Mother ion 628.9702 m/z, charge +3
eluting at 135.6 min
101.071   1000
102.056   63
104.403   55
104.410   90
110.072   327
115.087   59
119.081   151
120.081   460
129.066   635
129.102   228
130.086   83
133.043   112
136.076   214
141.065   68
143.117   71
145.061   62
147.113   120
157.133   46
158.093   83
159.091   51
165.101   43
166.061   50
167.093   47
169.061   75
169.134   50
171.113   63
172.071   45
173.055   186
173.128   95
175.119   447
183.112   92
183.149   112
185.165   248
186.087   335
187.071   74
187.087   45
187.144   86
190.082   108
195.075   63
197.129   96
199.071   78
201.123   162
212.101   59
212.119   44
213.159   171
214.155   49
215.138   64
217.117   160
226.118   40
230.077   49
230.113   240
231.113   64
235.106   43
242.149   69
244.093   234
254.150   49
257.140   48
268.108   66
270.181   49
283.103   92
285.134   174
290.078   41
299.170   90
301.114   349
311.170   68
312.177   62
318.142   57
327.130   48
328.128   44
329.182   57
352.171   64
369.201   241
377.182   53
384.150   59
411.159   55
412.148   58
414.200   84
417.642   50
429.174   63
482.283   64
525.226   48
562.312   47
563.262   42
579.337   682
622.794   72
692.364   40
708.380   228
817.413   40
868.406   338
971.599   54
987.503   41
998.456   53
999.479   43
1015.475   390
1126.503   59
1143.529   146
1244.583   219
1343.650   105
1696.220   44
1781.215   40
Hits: {"GADGQIVTQFC[+57.0215]EPIGHR": 0.99}
Modifications: carbamidomethylation on C11; Molecular formula: C80H125N25O26S; Monoisotopic mass: 1883.8948 Da; Mass error: -3.2 ppm; Intensity explained: 73%; Cleavages seen: 15 of 16; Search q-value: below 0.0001; Protein's organism: Bordetella bronchiseptica; Observed mass: 1883.889 Da; Stretches of unproven order: G1-A2
Assignments: 101.071 -> a2, 579.337 -> y5, 129.066 -> b2, 120.081 -> Imm-F, 175.119 -> y1, 1015.475 -> y8, 301.114 -> b4, 868.406 -> y7, 186.087 -> internal GQ, 110.072 -> Imm-H, 185.165 -> internal IV-CO, 369.201 -> y3, 230.113 -> internal TQ, 244.093 -> b3, 708.380 -> y6, 1244.583 -> y10, 173.055 -> internal DG, 213.159 -> internal IV, 201.123 -> internal VT, 1143.529 -> y9, 133.043 -> Imm-C(cam), 1343.650 -> y11, 173.128 -> internal VT-CO, 183.112 -> internal VT-H2O, 283.103 -> b4-H2O, 299.170 -> internal GQI, 414.200 -> internal DGQI, 158.093 -> y1-NH3, 187.071 -> internal AD, 622.794 -> y10²⁺, 143.117 -> internal IG-CO, 242.149 -> internal QI, 311.170 -> internal VTQ-H2O, 482.283 -> y4, 352.171 -> y3-NH3, 429.174 -> b5, 102.056 -> Imm-E, 171.113 -> internal IG, 145.061 -> internal DG-CO, 312.177 -> y2, 212.101 -> internal TQ-H2O, 1126.503 -> y9-NH3, 412.148 -> b5-NH3, 329.182 -> internal VTQ, 411.159 -> b5-H2O, 998.456 -> y8-NH3, 377.182 -> internal TQF, 214.155 -> internal QI-CO, 525.226 -> b6-NH3, 562.312 -> y5-NH3, 999.479 -> b10-H2O, 563.262 -> y9-H2O²⁺, 290.078 -> internal C[+57.0215]E

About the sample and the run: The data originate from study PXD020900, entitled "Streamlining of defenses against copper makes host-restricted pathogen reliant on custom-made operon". organism=Bordetella bronchiseptica. Experimental condition: material: cells; medium: Stainer-Scholte medium. Digestion: trypsin. The mass spectrometer was Q Exactive.